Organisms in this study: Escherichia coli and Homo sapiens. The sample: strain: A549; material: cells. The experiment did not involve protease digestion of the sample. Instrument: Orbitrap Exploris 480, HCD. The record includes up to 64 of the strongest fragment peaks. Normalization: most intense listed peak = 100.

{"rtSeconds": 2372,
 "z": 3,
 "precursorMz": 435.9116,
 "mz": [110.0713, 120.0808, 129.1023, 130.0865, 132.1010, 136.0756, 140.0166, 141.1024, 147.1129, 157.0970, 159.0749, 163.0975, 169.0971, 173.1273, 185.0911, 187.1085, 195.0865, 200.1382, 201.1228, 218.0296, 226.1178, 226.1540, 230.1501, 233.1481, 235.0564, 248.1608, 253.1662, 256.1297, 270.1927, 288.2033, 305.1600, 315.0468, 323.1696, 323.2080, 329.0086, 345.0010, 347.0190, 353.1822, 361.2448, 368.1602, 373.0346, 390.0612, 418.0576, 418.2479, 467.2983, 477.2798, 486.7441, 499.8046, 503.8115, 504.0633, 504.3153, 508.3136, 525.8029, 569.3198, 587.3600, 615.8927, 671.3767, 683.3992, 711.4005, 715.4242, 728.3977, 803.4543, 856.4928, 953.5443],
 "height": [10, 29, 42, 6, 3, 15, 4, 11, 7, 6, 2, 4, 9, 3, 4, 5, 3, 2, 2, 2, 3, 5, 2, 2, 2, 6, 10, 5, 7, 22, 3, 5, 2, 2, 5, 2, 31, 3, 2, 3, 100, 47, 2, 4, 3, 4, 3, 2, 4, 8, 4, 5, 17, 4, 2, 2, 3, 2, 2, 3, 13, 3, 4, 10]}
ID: PASPPKGYFLTK - 0.99
Mods: none
Elemental formula: C63H96N14O16
Calculated monoisotopic mass: 1304.7129 Da
Error: +0.1 ppm
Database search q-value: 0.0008
Taxon: Homo sapiens
Neutral mass: 1304.713 Da
Peak assignments:
y1+ 147.11
y2+ 248.16
y3+ 361.24
y4+ 508.31
y5+ 671.38
y6+ 728.40
y7+ 856.49
y8+ 953.54
y8++ 477.28
y9++ 525.80
y10++ 569.32
b2+ 169.10
b3+ 256.13
b4+ 353.18
y1-H2O+ 129.10
y1-NH3+ 130.09
y2-H2O+ 230.15
a2+ 141.10
PPK internal 323.21
GYF internal 368.16
Imm-F 120.08
Imm-Y 136.08